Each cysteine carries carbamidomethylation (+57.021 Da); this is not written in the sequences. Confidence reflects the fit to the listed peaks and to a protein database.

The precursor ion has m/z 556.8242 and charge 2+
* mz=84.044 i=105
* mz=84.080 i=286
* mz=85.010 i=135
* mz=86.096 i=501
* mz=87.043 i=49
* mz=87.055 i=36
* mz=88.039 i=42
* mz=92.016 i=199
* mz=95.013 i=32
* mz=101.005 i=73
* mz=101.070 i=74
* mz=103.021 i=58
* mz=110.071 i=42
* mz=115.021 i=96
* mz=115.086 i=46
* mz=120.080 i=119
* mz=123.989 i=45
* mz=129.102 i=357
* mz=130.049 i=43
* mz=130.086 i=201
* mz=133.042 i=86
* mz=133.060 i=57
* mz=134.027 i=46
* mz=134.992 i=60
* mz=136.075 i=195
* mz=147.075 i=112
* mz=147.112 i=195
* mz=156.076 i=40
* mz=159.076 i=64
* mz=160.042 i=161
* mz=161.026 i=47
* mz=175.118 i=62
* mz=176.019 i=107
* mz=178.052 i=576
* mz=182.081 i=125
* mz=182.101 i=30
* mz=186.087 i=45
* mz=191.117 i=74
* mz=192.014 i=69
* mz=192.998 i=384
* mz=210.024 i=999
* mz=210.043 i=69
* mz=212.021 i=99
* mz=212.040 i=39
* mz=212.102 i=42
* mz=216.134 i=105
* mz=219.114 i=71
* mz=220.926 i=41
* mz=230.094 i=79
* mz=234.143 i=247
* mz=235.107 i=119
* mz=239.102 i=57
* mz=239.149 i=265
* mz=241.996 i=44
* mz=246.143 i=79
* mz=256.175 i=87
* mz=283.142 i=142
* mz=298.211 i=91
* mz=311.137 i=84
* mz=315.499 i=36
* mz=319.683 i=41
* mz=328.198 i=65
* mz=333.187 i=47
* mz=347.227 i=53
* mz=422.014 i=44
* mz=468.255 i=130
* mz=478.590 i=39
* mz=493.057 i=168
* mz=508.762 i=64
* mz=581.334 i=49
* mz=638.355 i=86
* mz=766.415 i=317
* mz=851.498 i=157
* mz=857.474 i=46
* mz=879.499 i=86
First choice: VRPDLGQLSK
ID confidence: 99%
Precursor error: -1.0 ppm
Explained intensity: 37%
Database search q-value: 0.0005
Source protein: NADH dehydrogenase [ubiquinone] 1 alpha subcomplex subunit 8 (Ndufa8, Q9DCJ5)
Residues: 118-127
Species: Mus musculus
Ion assignments: y1 at 147.112, y2 at 234.143, y3 at 347.227, y8 at 857.474, b2 at 256.175, b4 at 468.255, b5 at 581.334, b6 at 638.355, b6++ at 319.683, b7 at 766.415, b8 at 879.499, y1-H2O at 129.102, y1-NH3 at 130.086, y2-H2O at 216.134, b2-NH3 at 239.149, a8 at 851.498, Imm-Q-NH3 at 84.044, Imm-K-NH3 at 84.080, Imm-L/I at 86.096, Imm-D at 88.039, Imm-Q at 101.070

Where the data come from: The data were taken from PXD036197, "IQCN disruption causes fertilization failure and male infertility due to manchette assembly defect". The sample was prepared from Mus musculus. Sample conditions: strain: C57BL/6J; material: testis; time: 8 weeks of age; extract: calmodulin immunoprecipitation eluate. Digestion: trypsin. Instrument of acquisition: Q Exactive HF. Fragment m/z values are singly charged equivalents where a charge could be assigned, and as recorded otherwise.